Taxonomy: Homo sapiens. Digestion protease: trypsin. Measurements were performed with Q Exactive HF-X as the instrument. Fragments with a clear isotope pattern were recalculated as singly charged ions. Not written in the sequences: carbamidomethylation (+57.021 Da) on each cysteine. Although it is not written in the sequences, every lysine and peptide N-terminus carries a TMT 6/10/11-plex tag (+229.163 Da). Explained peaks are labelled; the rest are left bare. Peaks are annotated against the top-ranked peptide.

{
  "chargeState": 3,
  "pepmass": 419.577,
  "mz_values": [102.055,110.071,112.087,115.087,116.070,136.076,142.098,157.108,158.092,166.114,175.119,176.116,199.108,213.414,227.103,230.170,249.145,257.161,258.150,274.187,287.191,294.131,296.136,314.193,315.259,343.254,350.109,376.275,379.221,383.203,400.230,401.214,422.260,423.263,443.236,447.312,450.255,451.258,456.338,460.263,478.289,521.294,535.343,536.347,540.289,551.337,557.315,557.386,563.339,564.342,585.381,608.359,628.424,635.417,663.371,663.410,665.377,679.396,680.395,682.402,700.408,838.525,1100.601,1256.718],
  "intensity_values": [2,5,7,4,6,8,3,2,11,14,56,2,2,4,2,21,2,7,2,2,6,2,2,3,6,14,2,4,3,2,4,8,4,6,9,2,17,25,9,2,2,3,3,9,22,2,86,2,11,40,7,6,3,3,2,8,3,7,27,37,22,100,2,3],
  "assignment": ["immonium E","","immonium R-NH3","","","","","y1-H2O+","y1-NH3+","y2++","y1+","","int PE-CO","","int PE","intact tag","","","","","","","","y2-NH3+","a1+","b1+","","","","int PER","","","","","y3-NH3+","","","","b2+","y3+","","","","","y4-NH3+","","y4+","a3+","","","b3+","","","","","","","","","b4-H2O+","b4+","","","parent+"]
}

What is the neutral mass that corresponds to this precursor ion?
Computed: 1255.709 Da. Method: (m/z − 1.00728) × 3.

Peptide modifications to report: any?
No reportable modification.

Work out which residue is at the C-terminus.
Arginine, written R.

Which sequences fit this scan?
1. LLEDPERR (prob. 99%)